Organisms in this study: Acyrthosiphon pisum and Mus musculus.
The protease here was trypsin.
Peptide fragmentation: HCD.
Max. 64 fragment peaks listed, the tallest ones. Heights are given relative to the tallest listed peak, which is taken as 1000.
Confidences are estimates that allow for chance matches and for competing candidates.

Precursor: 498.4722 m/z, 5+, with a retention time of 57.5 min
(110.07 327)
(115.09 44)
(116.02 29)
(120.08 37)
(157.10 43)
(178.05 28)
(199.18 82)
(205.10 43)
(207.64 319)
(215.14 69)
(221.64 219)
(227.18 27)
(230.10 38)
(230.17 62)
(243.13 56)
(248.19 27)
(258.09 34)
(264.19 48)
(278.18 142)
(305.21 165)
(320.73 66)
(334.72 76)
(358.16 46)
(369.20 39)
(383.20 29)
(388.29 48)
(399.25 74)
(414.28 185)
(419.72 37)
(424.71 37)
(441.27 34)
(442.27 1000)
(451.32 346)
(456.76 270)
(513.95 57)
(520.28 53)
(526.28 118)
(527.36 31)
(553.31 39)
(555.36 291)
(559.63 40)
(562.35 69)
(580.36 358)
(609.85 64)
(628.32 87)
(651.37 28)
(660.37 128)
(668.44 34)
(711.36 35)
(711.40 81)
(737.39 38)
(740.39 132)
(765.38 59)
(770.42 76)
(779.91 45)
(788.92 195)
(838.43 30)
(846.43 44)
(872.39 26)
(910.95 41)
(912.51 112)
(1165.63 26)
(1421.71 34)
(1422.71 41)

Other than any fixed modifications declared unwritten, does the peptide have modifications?
Yes. What should be reported: a TMTpro tag on the N-terminus, carbamidomethylation on C7 and a TMTpro tag on K15.

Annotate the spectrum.
451.32  y(1)
580.36  y(2)
711.40  y(3)
553.31  y(6)^2+
609.85  y(7)^2+
660.37  y(8)^2+
740.39  y(9)^2+
788.92  y(10)^2+
526.28  y(10)^3+
846.43  y(11)^2+
910.95  y(12)^2+
442.27  b(1)
221.64  b(1)^2+
555.36  b(2)
278.18  b(2)^2+
668.44  b(3)
334.72  b(3)^2+
399.25  b(4)^2+
912.51  b(5)
456.76  b(5)^2+
770.42  b(10)^2+
513.95  b(10)^3+
559.63  b(11)^3+
562.35  y(2)-H2O
651.37  y(8)-H2O^2+
779.91  y(10)-H2O^2+
414.28  a(1)
527.36  a(2)
199.18  internal II-CO
215.14  internal TL
227.18  internal II
230.10  internal PC[Carbamidomethyl]-CO
243.13  internal IE
258.09  internal PC[Carbamidomethyl]
358.16  internal IED
628.32  internal PC[Carbamidomethyl]TLR
765.38  internal PC[Carbamidomethyl]TLRH
110.07  imm(H)
305.21  intact tag

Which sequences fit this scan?
[TMTpro]-HIIEDPC[Carbamidomethyl]TLRHTMEK[TMTpro] (confident)

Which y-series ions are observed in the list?
y1, y2, y3, y6, y7, y8, y9, y10, y11 and y12.

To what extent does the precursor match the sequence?
The expected m/z is 498.4717, making the error +0.9 ppm.